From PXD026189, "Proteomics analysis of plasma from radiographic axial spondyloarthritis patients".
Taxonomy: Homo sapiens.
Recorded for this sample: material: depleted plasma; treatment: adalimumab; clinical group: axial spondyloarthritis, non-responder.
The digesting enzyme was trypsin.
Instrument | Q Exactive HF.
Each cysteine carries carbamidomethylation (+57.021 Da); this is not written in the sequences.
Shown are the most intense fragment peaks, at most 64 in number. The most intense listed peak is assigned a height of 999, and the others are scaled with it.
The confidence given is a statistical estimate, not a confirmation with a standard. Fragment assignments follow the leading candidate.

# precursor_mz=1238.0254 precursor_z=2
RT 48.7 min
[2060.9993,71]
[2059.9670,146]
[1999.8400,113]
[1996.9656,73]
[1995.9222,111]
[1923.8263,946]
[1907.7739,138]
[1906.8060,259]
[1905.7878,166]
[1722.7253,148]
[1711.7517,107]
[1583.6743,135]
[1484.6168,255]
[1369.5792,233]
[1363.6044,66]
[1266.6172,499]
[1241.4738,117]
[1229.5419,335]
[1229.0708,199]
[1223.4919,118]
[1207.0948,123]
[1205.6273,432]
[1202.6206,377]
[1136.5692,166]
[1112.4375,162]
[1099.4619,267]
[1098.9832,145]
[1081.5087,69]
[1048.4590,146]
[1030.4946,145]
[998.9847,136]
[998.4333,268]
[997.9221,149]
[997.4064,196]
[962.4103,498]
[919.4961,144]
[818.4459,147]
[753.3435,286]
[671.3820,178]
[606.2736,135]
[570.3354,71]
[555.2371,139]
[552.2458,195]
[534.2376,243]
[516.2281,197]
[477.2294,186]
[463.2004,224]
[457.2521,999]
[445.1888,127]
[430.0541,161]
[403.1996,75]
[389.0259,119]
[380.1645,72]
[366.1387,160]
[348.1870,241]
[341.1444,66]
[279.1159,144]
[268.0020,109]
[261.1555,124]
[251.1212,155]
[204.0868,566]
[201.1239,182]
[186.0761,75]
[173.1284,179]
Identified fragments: 261.16 -> y2, 348.19 -> y3, 477.23 -> y4, 606.27 -> y5, 753.34 -> y6, 997.41 -> y8, 1112.44 -> y9, 1241.47 -> y10, 1369.58 -> y11, 1484.62 -> y12, 1583.67 -> y13, 1711.75 -> y14, 1923.83 -> y16, 962.41 -> y16 2+, 997.92 -> y17 2+, 1048.46 -> y18 2+, 1098.98 -> y19 2+, 279.12 -> b2, 380.16 -> b3, 552.25 -> b5, 1363.60 -> b12, 1722.73 -> b15, 1223.49 -> y10-H2O, 1905.79 -> y16-H2O, 1906.81 -> y16-NH3, 463.20 -> b4-H2O, 534.24 -> b5-H2O, 1099.46 -> b19-NH3 2+, 251.12 -> a2, 341.14 -> int PDQ
Peptide: MFTTAPDQVDKEDEDFQ[Deamidated]ESNK - 99%
PTMs: deamidation on Q17 | Molecular formula: C104H155N25O43S | Error: -2.8 ppm | Cleavages seen: 16 of 20 | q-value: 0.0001 | Taxon: Homo sapiens | Measured neutral mass: 2474.036 Da | Order taken from the database: M1-F2, P6-D7, E14-D15, N20-K21